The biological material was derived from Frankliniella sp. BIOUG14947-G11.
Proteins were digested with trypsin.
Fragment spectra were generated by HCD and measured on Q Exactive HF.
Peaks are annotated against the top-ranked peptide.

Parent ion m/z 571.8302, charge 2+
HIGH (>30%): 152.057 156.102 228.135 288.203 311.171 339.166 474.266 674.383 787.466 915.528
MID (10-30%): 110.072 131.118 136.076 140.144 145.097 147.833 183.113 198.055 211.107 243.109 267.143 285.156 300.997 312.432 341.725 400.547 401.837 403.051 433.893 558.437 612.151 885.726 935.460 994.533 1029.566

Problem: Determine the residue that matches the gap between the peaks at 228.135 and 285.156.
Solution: Gap: 57.021 | Match: glycine (G) | Residue mass: 57.021

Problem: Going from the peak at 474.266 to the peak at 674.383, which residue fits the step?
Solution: The separation is 200.117, consistent with lysine (K) with lactylation at residue mass 200.116.

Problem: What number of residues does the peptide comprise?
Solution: Residue count: 10.

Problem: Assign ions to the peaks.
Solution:
b2-NH3: 211.107
b2: 228.135
int NGA: 243.109
b3-H2O: 267.143
b3: 285.156
y2: 288.203
b4-NH3: 339.166
y4: 474.266
y5: 674.383
y6: 787.466
y8: 915.528
y9: 1029.566

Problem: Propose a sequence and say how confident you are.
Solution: LNGALK(lac)ADLR - strong

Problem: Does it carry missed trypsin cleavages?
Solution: Missed sites: 0.

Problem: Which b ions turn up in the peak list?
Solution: b2 and b3.

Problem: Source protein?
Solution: Apolipophorins (LOC113210405, A0A9C6UD72, Frankliniella occidentalis), residues 1786 to 1795 (other genes whose proteins hold it: 1).